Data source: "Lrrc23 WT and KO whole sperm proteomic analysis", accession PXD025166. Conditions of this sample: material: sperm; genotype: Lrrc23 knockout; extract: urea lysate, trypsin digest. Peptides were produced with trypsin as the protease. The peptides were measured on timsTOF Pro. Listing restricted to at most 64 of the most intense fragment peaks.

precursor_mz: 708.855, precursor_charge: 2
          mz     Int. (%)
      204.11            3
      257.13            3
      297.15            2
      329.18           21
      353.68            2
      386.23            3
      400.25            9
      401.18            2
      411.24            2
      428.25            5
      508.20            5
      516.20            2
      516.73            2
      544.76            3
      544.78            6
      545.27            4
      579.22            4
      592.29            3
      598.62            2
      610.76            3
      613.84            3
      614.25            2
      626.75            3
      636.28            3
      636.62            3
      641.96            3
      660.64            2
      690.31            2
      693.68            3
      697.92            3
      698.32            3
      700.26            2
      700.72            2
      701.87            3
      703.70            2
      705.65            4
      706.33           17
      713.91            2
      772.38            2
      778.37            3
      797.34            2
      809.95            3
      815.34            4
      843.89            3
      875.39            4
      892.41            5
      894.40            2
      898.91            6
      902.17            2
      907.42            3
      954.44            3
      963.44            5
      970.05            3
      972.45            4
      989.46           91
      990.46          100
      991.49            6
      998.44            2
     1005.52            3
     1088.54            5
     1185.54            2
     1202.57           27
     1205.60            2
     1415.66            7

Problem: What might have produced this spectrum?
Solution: {"TINVPWNQTGMR": 0.99}

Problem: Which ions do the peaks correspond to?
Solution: y5 at 592.29 | y6 at 706.33 | y7 at 892.41 | y8 at 989.46 | y9 at 1088.54 | y9^2 at 544.78 | y10 at 1202.57 | b3 at 329.18 | b4 at 428.25 | y7-NH3 at 875.39 | y8-NH3 at 972.45 | y10-NH3 at 1185.54 | a4 at 400.25 | internal-NQTG at 401.18 | y8 13C at 990.46

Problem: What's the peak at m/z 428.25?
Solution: The annotation at m/z 428.25 is b4, which stands for the first 4 residues (TINV), charge 1+.

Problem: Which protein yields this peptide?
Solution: Protein deacetylase HDAC6 (Hdac6, Q9Z2V5), residues 303 to 314.